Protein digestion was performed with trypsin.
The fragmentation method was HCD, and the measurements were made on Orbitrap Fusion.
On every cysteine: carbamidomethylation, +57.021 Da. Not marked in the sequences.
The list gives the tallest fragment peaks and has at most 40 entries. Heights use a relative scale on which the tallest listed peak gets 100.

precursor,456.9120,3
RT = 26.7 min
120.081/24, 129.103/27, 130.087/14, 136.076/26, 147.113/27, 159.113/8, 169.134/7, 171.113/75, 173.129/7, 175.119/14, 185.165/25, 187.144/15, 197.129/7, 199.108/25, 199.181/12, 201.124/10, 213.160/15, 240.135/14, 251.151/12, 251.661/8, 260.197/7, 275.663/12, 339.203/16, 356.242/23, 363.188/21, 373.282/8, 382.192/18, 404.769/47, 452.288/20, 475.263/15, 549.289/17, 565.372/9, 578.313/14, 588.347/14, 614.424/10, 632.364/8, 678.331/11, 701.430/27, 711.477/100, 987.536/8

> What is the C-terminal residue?
K, lysine.

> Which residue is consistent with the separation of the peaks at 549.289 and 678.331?
It works out to 129.042, which fits glutamate (E) (residue mass 129.043).

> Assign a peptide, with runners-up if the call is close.
MLHPVLESVSEK, probability 99%

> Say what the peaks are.
y1 = 147.113, y3 = 363.188, y5 = 549.289, y6 = 678.331, y9 = 987.536, b3 = 382.192, b5 = 578.313, y1-H2O = 129.103, y1-NH3 = 130.087

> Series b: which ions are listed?
b3 and b5.

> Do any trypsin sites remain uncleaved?
None present.

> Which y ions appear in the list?
y1, y3, y5, y6 and y9.